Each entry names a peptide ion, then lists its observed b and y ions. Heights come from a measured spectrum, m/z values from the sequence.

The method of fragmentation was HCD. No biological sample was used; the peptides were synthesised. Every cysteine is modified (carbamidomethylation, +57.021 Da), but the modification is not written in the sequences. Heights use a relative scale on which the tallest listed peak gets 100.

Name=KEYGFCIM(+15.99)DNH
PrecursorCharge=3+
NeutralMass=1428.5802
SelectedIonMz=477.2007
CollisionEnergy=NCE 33
#M/Z,Abundance,assignment
156.077,100,y1
211.108,1,b3^2
258.145,13,b2
266.595,3,y4^2
270.120,28,y2
313.153,2,b5^2
323.137,5,y5^2
385.147,26,y3
403.152,3,y6^2
421.208,8,b3
478.230,41,b4
532.182,56,y4
625.298,44,b5
645.266,22,y5
785.329,15,b6
805.297,4,y6
898.413,2,b7

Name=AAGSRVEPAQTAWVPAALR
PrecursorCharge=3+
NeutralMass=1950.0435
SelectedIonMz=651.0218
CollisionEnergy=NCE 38
#M/Z,Abundance,assignment
143.081,6,b2
175.119,40,y1
200.103,3,b3
264.169,10,y5^2
288.203,8,y2
313.703,7,y6^2
359.240,5,y3
384.704,5,b8^2
420.222,3,b9^2
430.277,7,y4
443.236,4,b5
484.251,5,b10^2
527.330,100,y5
534.775,3,b11^2
542.305,2,b6
626.398,85,y6
663.333,2,b13^2
671.347,38,b7
768.400,7,b8
812.478,86,y7
839.437,34,b9
883.515,18,y8
940.510,4,y18^2
967.496,14,b10
984.562,17,y9
1068.543,4,b11
1112.621,8,y10
1139.580,14,b12
1325.660,2,b13

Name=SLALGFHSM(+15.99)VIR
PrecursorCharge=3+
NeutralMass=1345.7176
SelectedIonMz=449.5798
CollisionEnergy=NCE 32
#M/Z,Abundance,assignment
175.119,34,y1
201.123,100,b2
272.160,21,b3
288.203,10,y2
311.173,1,y5^2
379.703,79,y6^2
385.245,2,b4
387.271,9,y3
453.237,20,y7^2
481.747,77,y8^2
534.307,10,y4
538.289,55,y9^2
573.808,81,y10^2
621.339,64,y5
758.398,38,y6
905.466,5,y7
962.488,25,y8
1075.572,1,y9

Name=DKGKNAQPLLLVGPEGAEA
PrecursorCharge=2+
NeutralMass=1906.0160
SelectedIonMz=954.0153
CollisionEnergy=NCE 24
#M/Z,Abundance,assignment
429.246,5,b4
573.251,28,y6
614.326,7,b6
630.273,100,y7
639.382,4,b12^2
729.341,28,y8
742.384,57,b7
780.941,18,b15^2
809.452,11,b16^2
832.454,7,y17^2
839.437,3,b8
842.425,27,y9
844.970,30,b17^2
896.502,21,y18^2
909.491,91,b18^2
952.521,14,b9
955.509,7,y10
1065.605,30,b10
1165.646,27,y12
1178.689,19,b11
1277.758,44,b12
1293.705,7,y13
1334.779,12,b13

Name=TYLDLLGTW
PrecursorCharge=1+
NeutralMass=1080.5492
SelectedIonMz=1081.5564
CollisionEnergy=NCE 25
#M/Z,Abundance,assignment
205.097,6,y1
265.118,20,b2
306.145,10,y2
363.166,7,y3
378.202,12,b3
476.250,14,y4
493.229,75,b4
589.334,13,y5
606.313,100,b5
704.361,5,y6
719.397,66,b6
776.419,27,b7
817.445,5,y7
877.467,35,b8

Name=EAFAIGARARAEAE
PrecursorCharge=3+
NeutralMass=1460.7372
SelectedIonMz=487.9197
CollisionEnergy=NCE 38
#M/Z,Abundance,assignment
148.060,13,y1
201.087,8,b2
219.098,4,y2
401.712,3,y7^2
408.722,1,b8^2
437.230,2,y8^2
444.240,1,b9^2
465.741,48,y9^2
522.283,66,y10^2
522.291,66,b10^2
557.802,100,y11^2
557.809,100,b11^2
575.278,1,y5
622.331,2,b12^2
631.336,51,y12^2
646.315,5,y6
666.855,11,y13^2
930.475,1,y9

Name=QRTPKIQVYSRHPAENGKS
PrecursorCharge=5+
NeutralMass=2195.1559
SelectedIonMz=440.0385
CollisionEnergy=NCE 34
#M/Z,Abundance,assignment
106.050,34,y1
193.611,2,b3^2
234.145,9,y2
242.154,11,b6^3
285.167,11,b2
291.166,11,y3
306.185,5,b5^2
351.674,26,y7^2
362.727,22,b6^2
386.215,20,b3
401.228,2,b10^3
405.209,12,y4
426.756,14,b7^2
453.261,41,b11^3
476.290,12,b8^2
483.267,8,b4
498.254,5,y9^2
498.948,100,b12^3
531.299,7,b13^3
534.252,18,y5
541.771,5,y10^2
554.978,17,b14^3
557.822,2,b9^2
597.992,14,b15^3
601.338,3,b10^2
605.289,17,y6
611.362,40,b5
623.302,7,y11^2
636.006,4,b16^3
655.013,4,b17^3
672.836,3,y12^2
679.389,61,b11^2
702.342,4,y7
724.446,7,b6
747.918,13,b12^2
896.484,2,b15^2

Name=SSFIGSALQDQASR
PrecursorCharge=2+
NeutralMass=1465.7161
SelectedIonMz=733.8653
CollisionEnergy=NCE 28
#M/Z,Abundance,assignment
175.071,3,b2
175.119,9,y1
262.151,8,y2
322.140,51,b3
333.188,7,y3
435.224,9,b4
461.247,15,y4
488.246,2,y9^2
492.245,5,b5
516.757,2,y10^2
573.299,13,y11^2
576.274,18,y5
579.277,2,b6
646.833,6,y12^2
650.314,5,b7
704.332,31,y6
763.398,3,b8
817.416,33,y7
888.453,23,y8
975.485,26,y9
1032.507,100,y10
1145.591,14,y11